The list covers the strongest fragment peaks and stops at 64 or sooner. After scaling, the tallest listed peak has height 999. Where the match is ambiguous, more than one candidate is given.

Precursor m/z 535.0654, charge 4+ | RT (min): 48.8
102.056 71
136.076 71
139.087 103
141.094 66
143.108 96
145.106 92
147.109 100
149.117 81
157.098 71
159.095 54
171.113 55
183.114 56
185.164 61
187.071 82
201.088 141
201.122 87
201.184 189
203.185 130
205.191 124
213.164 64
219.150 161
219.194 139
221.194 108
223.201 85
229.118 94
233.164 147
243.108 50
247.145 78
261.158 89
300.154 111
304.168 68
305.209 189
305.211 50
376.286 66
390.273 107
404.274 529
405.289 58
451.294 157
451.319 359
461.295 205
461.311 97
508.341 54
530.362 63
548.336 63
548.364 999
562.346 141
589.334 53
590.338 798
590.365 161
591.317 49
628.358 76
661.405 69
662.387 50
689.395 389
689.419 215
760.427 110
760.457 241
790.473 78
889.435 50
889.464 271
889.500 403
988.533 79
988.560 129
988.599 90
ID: (itraq8)-VGEVAEVIFVGANPK(itraq8)
Certainty: very high
Formula: C84[13C]14H161N23[15N]2O27; Precursor mass error: -3.7 ppm; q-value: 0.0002; Neutral mass: 2136.232 Da; Stretches of unproven order: I8-V10, G11-N13
Marked peaks: imm(E) = 102.056, int(VG) = 157.098, int(VA) = 171.113, int(GE) = 187.071, int(AE) = 201.088, int(EV-CO) = 201.122, int(FV-CO) = 219.150, int(EV) = 229.118, int(IF-CO) = 233.164, int(GAN) = 243.108, int(FV) = 247.145, int(IF) = 261.158, int(EVA) = 300.154, int(FVG) = 304.168, tag ion = 305.211, a1 = 376.286, b1 = 404.274, y1 = 451.319, b2 = 461.295, y2-H2O = 530.362, y2 = 548.364, a3 = 562.346, b3 = 590.338, y10^2 = 689.395, b4 = 689.419, b5 = 760.457, y5 = 790.473, b6 = 889.500, b7 = 988.560

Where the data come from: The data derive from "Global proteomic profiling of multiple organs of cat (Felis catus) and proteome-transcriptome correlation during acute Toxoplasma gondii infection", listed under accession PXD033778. Source species: Felis catus. The sample: time: 7 days post-infection. Protein cleavage by trypsin. The instrument was TripleTOF 5600.